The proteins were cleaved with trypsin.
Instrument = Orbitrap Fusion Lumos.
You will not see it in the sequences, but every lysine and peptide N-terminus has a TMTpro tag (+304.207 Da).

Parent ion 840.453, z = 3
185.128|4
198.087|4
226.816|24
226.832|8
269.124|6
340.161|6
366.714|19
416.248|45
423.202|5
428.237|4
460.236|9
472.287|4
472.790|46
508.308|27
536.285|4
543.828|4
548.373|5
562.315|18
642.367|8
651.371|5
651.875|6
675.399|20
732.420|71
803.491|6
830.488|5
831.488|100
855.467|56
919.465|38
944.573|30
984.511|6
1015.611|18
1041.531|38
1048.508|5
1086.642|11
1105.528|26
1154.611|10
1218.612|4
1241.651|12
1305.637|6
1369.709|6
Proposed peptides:
1. GEAIGVIAAQSIGEPGTQLTM[+15.9949]R, near certain, 99%
Modified residues: oxidation on M21; Cleavages seen: 14 of 21
Fragment annotation:
ion	m/z
internal-AI	185.128
y3	423.202
y8-CH4SO++	428.237
y8++	460.236
y4-CH4SO	472.287
y4	536.285
b3	562.315
b4	675.399
b5	732.420
a6	803.491
b6	831.488
y8-CH4SO	855.467
y8	919.465
b7	944.573
y9-CH4SO	984.511
b8	1015.611
y10-CH4SO	1041.531
y9	1048.508
b9	1086.642
y10	1105.528
y11-CH4SO	1154.611
y11	1218.612
y12-CH4SO	1241.651
y12	1305.637
y13-CH4SO	1369.709